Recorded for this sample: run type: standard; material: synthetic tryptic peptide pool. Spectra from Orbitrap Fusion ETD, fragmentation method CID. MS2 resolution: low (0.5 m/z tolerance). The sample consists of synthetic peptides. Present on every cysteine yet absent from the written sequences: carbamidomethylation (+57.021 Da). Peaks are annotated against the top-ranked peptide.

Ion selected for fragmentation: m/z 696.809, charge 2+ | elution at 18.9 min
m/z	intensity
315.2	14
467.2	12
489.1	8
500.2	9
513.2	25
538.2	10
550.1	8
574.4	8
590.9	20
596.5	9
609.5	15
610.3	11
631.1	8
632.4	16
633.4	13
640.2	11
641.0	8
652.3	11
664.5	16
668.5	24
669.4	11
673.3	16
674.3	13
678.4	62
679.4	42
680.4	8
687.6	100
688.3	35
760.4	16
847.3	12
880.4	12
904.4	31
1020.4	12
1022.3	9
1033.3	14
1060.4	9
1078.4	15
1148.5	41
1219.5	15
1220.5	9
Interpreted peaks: y3 at 315.2 | b4 at 489.1 | y5 at 513.2 | y6 at 673.3 | precursor-H2O++ at 687.6 | y7 at 760.4 | y8 at 847.3 | b8 at 880.4 | y9 at 904.4 | y10 at 1033.3 | b10-H2O at 1060.4 | b10 at 1078.4 | y11 at 1148.5
Potential peptides:
* MLDEGSSCPTPAK	0.99
Modifications: only the fixed ones
Elemental formula: C56H93N15O22S2
Precursor neutral mass: 1391.603 Da
Cleavage: one end was not made by the enzyme
Order not shown by the fragments: M1-L2, P9-T10, P11-K13